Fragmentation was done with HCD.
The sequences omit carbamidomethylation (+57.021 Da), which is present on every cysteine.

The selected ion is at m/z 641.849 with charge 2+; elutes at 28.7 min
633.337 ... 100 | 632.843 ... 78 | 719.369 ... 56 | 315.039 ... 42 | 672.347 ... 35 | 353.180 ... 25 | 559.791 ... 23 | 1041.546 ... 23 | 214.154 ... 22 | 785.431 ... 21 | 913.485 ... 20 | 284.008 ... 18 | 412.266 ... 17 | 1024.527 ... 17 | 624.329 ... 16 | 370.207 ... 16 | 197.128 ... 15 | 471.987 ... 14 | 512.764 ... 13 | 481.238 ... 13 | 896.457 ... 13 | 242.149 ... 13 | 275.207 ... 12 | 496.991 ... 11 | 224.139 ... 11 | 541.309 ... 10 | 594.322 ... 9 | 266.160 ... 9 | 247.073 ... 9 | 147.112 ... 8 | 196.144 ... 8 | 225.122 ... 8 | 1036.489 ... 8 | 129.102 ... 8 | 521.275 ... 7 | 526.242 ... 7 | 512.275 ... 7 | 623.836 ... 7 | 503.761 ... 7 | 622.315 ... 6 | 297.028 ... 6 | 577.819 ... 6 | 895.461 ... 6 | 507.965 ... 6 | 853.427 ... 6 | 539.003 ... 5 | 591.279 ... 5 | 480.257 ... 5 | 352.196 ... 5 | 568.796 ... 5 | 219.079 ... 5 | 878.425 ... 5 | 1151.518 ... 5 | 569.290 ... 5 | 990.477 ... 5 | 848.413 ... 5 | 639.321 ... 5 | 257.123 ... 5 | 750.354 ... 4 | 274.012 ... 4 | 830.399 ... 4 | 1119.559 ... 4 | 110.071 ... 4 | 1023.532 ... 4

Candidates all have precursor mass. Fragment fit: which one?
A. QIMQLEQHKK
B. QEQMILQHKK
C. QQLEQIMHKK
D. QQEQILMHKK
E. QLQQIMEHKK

Option E: QLQQIMEHKK. The b and y ions that match come to 8 for A, 5 for B, 8 for C, 6 for D and 13 for E.

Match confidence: almost certain
Ions assigned: imm H = 110.071 | y1-18 = 129.102 | y1 = 147.112 | a2 = 214.154 | b2-18 = 224.139 | b2-17 = 225.122 | b2 = 242.149 | internal QQ = 257.123 | internal HK = 266.160 | y2 = 275.207 | b3-18 = 352.196 | b3-17 = 353.180 | b3 = 370.207 | y3 = 412.266 | b4-18 = 480.257 | b4-17 = 481.238 | y8-18^2+ = 512.275 | y8-17^2+ = 512.764 | y8^2+ = 521.275 | internal MEHK = 526.242 | y4 = 541.309 | b9-18^2+ = 559.791 | b9^2+ = 568.796 | y9^2+ = 577.819 | b5-17 = 594.322 | p-18^2+ = 632.843 | p-17^2+ = 633.337 | y5 = 672.347 | y6 = 785.431 | b7-18 = 853.427 | y7-17 = 896.457 | y7 = 913.485 | b8-18 = 990.477 | y8-18 = 1023.532 | y8-17 = 1024.527 | y8 = 1041.546 | b9-17 = 1119.559